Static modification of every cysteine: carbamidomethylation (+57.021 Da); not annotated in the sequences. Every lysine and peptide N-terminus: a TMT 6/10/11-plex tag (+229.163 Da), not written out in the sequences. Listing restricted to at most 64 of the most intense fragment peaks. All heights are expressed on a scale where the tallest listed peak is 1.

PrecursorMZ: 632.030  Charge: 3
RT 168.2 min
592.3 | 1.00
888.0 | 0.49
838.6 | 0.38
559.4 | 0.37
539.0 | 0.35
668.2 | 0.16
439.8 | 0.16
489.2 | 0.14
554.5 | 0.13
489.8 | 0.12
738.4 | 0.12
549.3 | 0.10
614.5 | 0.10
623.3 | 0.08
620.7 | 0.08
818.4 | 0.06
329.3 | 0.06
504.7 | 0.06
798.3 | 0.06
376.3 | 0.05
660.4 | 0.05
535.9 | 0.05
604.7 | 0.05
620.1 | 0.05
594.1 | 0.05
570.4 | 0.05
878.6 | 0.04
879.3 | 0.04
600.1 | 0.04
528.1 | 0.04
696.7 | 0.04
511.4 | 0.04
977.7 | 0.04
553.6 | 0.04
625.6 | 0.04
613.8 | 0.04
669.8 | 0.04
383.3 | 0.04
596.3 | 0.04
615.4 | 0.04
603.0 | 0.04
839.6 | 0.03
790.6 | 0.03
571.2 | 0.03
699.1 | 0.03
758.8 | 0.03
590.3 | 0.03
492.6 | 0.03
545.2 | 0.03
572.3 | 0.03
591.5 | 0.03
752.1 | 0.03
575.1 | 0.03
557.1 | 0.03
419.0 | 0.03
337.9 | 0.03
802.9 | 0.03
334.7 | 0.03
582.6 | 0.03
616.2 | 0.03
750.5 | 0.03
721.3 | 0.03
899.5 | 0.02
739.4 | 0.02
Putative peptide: VPEIPLVVQDGVEAVT
Certainty: 0.90
Chemical formula: C83[13C]4H145N18[15N]O27
Explained intensity: 33%
Backbone bonds with an ion: 8 of 15
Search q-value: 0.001
Measured neutral mass: 1893.068 Da
Termini: one end was not made by the enzyme
Order not shown by the fragments: P2-I4, P5-L6, Q9-V12, E13-A14
Annotated peaks:
888.0	b15²⁺
838.6	b14²⁺
539.0	b8²⁺
668.2	b4
439.8	b6²⁺
738.4	b12²⁺
818.4	y8
329.3	b1
878.6	b6
977.7	b7

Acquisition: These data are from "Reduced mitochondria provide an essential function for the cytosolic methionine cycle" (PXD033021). Taxonomy: Paratrimastix pyriformis. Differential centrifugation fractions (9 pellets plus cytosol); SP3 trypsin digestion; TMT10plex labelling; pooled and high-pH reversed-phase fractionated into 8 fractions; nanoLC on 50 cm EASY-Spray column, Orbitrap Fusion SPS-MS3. Sample details: material: cells; tmt channels: differential centrifugation subcellular fractions (LOPIT). Protein digestion was performed with trypsin. How were the spectra acquired? On Orbitrap Fusion, using CID. The fragment scans are low resolution (about ±0.5 m/z).